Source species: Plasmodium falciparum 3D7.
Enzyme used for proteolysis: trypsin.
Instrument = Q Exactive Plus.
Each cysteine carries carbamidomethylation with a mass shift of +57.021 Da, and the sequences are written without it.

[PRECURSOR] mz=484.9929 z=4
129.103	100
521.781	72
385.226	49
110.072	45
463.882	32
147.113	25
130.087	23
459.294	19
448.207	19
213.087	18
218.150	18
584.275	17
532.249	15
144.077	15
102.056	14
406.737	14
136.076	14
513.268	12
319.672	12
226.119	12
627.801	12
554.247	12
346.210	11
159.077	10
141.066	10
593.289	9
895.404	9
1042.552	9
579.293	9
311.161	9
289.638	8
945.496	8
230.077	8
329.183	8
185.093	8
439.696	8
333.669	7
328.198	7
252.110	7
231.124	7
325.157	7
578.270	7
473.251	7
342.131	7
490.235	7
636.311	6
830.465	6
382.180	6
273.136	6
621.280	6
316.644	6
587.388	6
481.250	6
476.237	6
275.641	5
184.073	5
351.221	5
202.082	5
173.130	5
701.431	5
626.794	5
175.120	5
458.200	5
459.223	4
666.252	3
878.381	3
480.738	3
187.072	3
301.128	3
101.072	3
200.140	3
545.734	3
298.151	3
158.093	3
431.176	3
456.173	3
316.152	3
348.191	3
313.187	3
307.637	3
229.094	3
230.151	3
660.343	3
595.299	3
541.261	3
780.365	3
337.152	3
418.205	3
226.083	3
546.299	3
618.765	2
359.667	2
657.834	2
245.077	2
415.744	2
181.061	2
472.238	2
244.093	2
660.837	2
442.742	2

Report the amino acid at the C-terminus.
K = lysine.

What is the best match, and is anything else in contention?
TKHNNANDPDENKIQAK, 0.99

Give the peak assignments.
y1-H2O	129.103
y9++	521.781
H immonium	110.072
y1	147.113
y1-NH3	130.087
y4	459.294
b8++	448.207
internal DP	213.087
y2	218.150
E immonium	102.056
y7-H2O++	406.737
y9-NH3++	513.268
y11-NH3++	627.801
b10++	554.247
y3	346.210
b8	895.404
y9	1042.552
y10++	579.293
b5-NH3++	289.638
y8	945.496
internal ND	230.077
y3-NH3	329.183
internal DP-CO	185.093
b8-NH3++	439.696
b6++	333.669
y3-H2O	328.198
internal HN	252.110
b6-NH3++	325.157
b5-NH3	578.270
y8++	473.251
internal PDE	342.131
y11++	636.311
y7	830.465
b7-NH3++	382.180
y5	587.388
b4	481.250
y6++	351.221
internal ND-CO	202.082
y6	701.431
b8-NH3	878.381
p-NH3++++	480.738
Q immonium	101.072
y2-H2O	200.140
b10-NH3++	545.734
b5++	298.151
internal PDEN	456.173
y9+++	348.191
internal IQA	313.187
internal NN	229.094
b2	230.151
b5	595.299
b7	780.365
internal EN-H2O	226.083
b11++	618.765
internal DE	245.077
y7++	415.744
internal EN	244.093

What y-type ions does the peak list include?
y1, y2, y3, y4, y5, y6, y7, y8, y9, y10 and y11.

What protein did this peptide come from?
Ataxin-2 like protein, putative (PF3D7_1435700.1, Q8ILA7), residues 431 to 447 (not unique: other genes encoding it, 1).